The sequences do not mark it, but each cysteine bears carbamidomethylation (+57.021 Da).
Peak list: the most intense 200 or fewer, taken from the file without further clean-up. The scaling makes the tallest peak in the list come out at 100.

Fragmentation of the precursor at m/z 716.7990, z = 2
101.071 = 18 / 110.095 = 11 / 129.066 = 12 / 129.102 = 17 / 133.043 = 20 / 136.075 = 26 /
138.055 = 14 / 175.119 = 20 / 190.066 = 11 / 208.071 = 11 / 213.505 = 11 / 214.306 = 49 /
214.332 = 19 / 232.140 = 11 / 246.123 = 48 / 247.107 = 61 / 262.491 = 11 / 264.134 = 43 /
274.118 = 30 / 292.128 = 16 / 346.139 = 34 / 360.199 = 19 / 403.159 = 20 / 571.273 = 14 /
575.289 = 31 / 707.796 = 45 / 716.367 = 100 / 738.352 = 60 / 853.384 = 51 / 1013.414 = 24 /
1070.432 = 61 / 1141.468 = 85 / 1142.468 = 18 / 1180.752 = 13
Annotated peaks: 1141.468 is y10, 1070.432 is y9, 738.352 is y6, 853.384 is y7, 707.796 is parent-H2O²⁺, 264.134 is a2, 346.139 is b3-NH3, 575.289 is y5, 274.118 is b2-H2O, 136.075 is immonium Y, 1013.414 is y8, 133.043 is immonium C(cam), 175.119 is y1, 403.159 is b4-NH3, 360.199 is y3, 1142.468 is y10+i, 101.071 is a1, 292.128 is b2, 129.066 is AG internal, 232.140 is y2
Proposed sequence: QYAGCDYSQQGR
Probability: 99%
Molecular formula: C58H85N19O22S; Calculated monoisotopic mass: 1431.5837 Da; Mass error: -0.2 ppm; Matched intensity: 62%; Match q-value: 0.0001; Protein match: Protein YIPF5 (Yipf5, Q9EQQ2); Residues: 38-49; Protein's organism: Mus musculus; Measured neutral mass: 1431.583 Da; Order not shown by the fragments: Q1-Y2, S8-Q9

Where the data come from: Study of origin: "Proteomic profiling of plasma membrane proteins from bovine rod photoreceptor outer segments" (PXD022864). Organisms in this study: Bos taurus and Mus musculus. Proteolysis was carried out with trypsin. Data were collected with HCD fragmentation on Q Exactive HF.